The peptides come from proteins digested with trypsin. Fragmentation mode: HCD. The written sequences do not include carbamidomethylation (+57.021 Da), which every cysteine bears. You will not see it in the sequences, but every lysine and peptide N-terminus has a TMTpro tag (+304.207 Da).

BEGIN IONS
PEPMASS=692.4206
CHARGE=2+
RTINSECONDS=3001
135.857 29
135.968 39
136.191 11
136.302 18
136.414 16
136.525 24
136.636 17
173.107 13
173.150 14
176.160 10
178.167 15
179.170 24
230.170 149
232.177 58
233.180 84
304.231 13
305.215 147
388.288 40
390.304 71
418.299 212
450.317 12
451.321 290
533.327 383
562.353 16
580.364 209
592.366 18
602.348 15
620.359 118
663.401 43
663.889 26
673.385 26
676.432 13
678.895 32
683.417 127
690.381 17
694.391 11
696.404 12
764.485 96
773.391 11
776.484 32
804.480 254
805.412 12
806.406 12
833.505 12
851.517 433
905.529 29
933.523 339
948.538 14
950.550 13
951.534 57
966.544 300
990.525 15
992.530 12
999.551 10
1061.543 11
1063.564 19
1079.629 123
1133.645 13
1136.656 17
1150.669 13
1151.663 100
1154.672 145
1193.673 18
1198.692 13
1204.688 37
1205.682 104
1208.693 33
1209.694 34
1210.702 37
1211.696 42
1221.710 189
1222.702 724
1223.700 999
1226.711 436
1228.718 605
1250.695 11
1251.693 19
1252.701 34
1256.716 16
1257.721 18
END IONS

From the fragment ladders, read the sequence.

For the precursor at m/z 692.4206 in charge state 2+, the neutral mass is 1382.827 Da.

The y-ion series, read from the C-terminus, with a start of 19.018 (water plus a proton):
y1 451.321: +432.303 = K(+304.21)
y2 580.364: +129.043 = E
y4 764.485: +184.121 = a gap consistent with A + L/I
y5 851.517: +87.032 = S
y6 966.544: +115.027 = D
From the last y ion to the whole peptide (MH+): 417.29 = L/I with the terminal +304.21

b ions: N-terminus first, starting mass one proton (1.007):
b1 418.299: +417.292 = L/I with the terminal +304.21
b2 533.327: +115.028 = D
b3 620.359: +87.032 = S
b5 804.480: +184.121 = a gap consistent with A + L/I
b6 933.523: +129.043 = E
(MH+ - H2O) less the final b ion: 432.30 = K(+304.21)

Reading, N- to C-terminus: LDS<gap 184.121>EK (unresolved stretches are given as masses). L is written for L/I.

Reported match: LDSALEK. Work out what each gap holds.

184.121: AL, 184.121 by calculation
Its calculated mass is 1382.827 Da, and the precursor gives 1382.827.

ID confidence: good, 90%
Assignments: 305.215: intact tag, 390.304: a1, 418.299: b1, 451.321: y1, 533.327: b2, 562.353: y2-H2O, 580.364: y2, 592.366: a3, 602.348: b3-H2O, 620.359: b3, 673.385: b4-H2O, 683.417: precursor-H2O++, 764.485: y4, 776.484: a5, 804.480: b5, 833.505: y5-H2O, 851.517: y5, 905.529: a6, 933.523: b6, 948.538: y6-H2O, 966.544: y6